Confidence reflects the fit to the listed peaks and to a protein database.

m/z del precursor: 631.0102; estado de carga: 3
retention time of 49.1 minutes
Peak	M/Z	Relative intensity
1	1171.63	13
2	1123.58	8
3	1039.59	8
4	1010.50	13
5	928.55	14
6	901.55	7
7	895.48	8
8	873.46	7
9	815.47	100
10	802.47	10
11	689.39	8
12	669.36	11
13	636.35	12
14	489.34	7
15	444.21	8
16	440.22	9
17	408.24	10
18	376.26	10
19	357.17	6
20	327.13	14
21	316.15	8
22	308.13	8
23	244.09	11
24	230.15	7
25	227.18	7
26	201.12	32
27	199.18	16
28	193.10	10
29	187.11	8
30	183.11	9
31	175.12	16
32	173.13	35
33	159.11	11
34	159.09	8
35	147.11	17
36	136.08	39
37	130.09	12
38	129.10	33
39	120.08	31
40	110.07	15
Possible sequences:
1) LSVGYSLDQIPNDITKK: strong, 90%
PTMs: none
Elemental formula: C84H139N21O28
Error: -0.6 ppm
Matched intensity: 71%
Measured neutral mass: 1890.009 Da
Order not shown by the fragments: L1-S2, V3-L7, D8-Q9, P11-D13, T15-K16
Peak identities: y1+ 147.11, y3+ 376.26, y4+ 489.34, y7+ 815.47, y7++ 408.24, y8+ 928.55, y10+ 1171.63, b2+ 201.12, y1-H2O+ 129.10, y1-NH3+ 130.09, y9-NH3+ 1039.59, b2-H2O+ 183.11, a2+ 173.13, internal-SV-CO 159.11, internal-SV 187.11, internal-TK 230.15, internal-DQ 244.09, internal-GYS 308.13, internal-SLD 316.15, internal-PND 327.13, internal-IPND 440.22, internal-SLDQ 444.21, internal-PNDITK 669.36, imm Y 136.08

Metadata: Proteolytic enzyme: trypsin. Fragmentation used: HCD.